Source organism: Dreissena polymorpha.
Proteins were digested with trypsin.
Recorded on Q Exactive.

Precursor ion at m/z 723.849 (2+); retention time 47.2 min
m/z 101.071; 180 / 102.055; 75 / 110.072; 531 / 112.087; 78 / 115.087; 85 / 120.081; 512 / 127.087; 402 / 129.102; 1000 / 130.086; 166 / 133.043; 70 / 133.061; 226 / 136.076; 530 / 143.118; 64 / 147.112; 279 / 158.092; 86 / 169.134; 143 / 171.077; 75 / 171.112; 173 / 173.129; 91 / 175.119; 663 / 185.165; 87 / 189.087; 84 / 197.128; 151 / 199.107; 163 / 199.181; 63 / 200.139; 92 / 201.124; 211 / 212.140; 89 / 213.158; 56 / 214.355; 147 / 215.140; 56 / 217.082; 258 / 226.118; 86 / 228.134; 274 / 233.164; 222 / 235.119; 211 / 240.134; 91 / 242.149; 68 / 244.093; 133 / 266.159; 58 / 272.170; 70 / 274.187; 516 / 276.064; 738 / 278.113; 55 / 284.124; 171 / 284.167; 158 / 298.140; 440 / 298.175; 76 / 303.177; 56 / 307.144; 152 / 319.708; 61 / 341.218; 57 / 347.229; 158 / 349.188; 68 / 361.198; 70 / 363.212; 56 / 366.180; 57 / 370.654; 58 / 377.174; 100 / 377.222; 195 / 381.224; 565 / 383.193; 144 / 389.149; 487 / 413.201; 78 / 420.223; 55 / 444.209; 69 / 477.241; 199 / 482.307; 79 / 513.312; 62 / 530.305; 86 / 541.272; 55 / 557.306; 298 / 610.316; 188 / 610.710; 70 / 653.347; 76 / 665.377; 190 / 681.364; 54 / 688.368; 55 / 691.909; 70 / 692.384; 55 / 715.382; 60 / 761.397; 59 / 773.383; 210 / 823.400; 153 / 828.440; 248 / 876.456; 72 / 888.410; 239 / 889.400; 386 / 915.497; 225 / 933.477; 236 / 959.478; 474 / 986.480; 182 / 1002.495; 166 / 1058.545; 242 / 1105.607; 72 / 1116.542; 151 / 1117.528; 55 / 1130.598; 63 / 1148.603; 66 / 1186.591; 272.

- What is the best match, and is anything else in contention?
  - DC[Carbamidomethyl]LVMYGVQPHK (0.99)

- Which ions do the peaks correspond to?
  147.112 -> y1, 381.224 -> y3, 665.377 -> y6, 828.440 -> y7, 959.478 -> y8, 1058.545 -> y9, 276.064 -> b2, 389.149 -> b3, 129.102 -> y1-18, 130.086 -> y1-17, 266.159 -> y2-18, 363.212 -> y3-18, 101.071 -> imm Q, 110.072 -> imm H, 133.043 -> imm C(cam), 136.076 -> imm Y

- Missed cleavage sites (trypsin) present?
  No site was missed.

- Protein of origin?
  Caspase family p20 domain-containing protein (DPMN_114959, A0A9D4KL35), residues 227 to 238; it is shared, with other genes numbering 2.

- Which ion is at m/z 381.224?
  The peak at m/z 381.224 is assigned to y3, which represents the last 3 residues (PHK), charge 1+.